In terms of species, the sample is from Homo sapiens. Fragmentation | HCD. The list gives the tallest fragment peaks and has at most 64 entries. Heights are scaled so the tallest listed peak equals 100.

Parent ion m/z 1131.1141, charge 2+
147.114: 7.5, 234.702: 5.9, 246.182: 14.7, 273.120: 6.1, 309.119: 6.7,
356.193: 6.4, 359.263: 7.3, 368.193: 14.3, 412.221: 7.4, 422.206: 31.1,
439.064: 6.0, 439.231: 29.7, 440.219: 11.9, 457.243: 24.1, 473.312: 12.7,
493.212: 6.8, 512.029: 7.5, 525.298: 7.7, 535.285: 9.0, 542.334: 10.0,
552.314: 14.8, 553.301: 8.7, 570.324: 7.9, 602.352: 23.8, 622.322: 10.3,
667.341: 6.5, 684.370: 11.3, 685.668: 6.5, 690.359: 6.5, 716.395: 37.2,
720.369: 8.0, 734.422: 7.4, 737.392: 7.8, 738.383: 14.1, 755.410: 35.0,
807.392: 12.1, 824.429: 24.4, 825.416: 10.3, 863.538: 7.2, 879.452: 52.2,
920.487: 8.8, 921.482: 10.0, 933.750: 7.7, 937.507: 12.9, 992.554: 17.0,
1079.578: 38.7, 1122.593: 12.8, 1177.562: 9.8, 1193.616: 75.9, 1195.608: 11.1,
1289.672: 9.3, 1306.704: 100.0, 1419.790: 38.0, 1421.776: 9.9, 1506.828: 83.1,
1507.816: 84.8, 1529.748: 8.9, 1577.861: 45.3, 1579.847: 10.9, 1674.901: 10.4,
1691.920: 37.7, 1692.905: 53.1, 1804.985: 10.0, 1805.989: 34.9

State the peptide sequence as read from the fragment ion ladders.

In neutral form, the 2+ precursor at m/z 1131.1141 has a mass of 2260.214 Da.

y series | from C-terminus | start H2O + H+ (19.018):
y1 147.114: +128.096 = K
y2 246.182: +99.068 = V
y3 359.263: +113.081 = L/I
y4 473.312: +114.049 = N
y5 602.352: +129.040 = E
y6 716.395: +114.043 = N
y7 879.452: +163.057 = Y
y8 992.554: +113.102 = L/I
y9 1079.578: +87.024 = S
y10 1193.616: +114.038 = N
y11 1306.704: +113.088 = L/I
y12 1419.790: +113.086 = L/I
y13 1506.828: +87.038 = S
y14 1577.861: +71.033 = A
y15 1691.920: +114.059 = N
y16 1804.985: +113.065 = L/I
From the last y ion up to MH+: 456.24 = a gap, left open

Here is the b series, read from the N-terminus and starting from a proton (1.007):
b? 356.193: +355.186 = a gap, left open
b? 457.243: +101.050 = T
b? 570.324: +113.081 = L/I
b? 684.370: +114.046 = N
b? 755.410: +71.040 = A

Reading, N- to C-terminus: [gap 355.186]TLNASLLNSLYNENLVK (unresolved stretches are given as masses). Any L could be I.

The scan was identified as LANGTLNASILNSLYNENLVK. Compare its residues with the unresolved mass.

The gap of 355.186 is LANG, calculated 355.186.
Its calculated mass is 2260.206 Da, and the precursor gives 2260.214.

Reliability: 99%
Peak identities: y1 (147.114); y2 (246.182); NGT internal (273.120); b4 (356.193); y3 (359.263); b5-H2O (439.231); b5-NH3 (440.219); b5 (457.243); y4 (473.312); a6 (542.334); b6-H2O (552.314); b6-NH3 (553.301); b6 (570.324); y5 (602.352); b7-NH3 (667.341); b7 (684.370); y6 (716.395); b8-H2O (737.392); b8-NH3 (738.383); b8 (755.410); b9-H2O (824.429); b9-NH3 (825.416); y7 (879.452); b10-H2O (937.507); y8 (992.554); y9 (1079.578); prec-NH3(2+) (1122.593); y10 (1193.616); y11-NH3 (1289.672); y11 (1306.704); y12 (1419.790); y13 (1506.828); y14 (1577.861); y15-NH3 (1674.901); y15 (1691.920); y16 (1804.985)